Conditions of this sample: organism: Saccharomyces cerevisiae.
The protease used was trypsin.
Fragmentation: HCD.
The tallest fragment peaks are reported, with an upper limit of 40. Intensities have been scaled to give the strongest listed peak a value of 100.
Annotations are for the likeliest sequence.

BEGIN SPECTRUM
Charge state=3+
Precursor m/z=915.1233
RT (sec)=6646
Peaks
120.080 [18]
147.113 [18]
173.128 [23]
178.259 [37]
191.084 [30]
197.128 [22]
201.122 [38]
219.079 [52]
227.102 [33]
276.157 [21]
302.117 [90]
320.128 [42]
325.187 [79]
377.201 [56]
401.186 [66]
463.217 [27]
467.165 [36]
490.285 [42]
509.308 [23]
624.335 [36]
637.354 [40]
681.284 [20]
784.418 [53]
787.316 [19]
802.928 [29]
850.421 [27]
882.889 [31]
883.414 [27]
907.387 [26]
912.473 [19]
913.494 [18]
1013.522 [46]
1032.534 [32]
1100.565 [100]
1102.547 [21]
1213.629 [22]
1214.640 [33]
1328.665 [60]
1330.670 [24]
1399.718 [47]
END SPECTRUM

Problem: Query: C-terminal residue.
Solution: K, lysine.

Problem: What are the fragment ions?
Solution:
- y1, 147.113
- y2, 276.157
- y3, 377.201
- y4, 490.285
- y5, 637.354
- y6, 784.418
- y7, 912.473
- y8, 1013.522
- y9, 1100.565
- y10, 1213.629
- y11, 1328.665
- y12, 1399.718
- b2, 219.079
- b3, 320.128
- b6, 681.284
- b8, 907.387
- b3-H2O, 302.117
- b4-H2O, 401.186
- a2, 191.084
- int TV-CO, 173.128
- int PV, 197.128
- int TV, 201.122
- int PE, 227.102
- int PVQ, 325.187
- int TVFD, 463.217
- int PVQLA, 509.308
- int PVQLAD, 624.335
- immonium F, 120.080

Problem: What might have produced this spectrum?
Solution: SMTVFDPEPVQLADLSTQFFLTEK
Assignment confidence: 0.99

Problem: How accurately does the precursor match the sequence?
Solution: +0.7 ppm, based on a calculated m/z of 915.1227.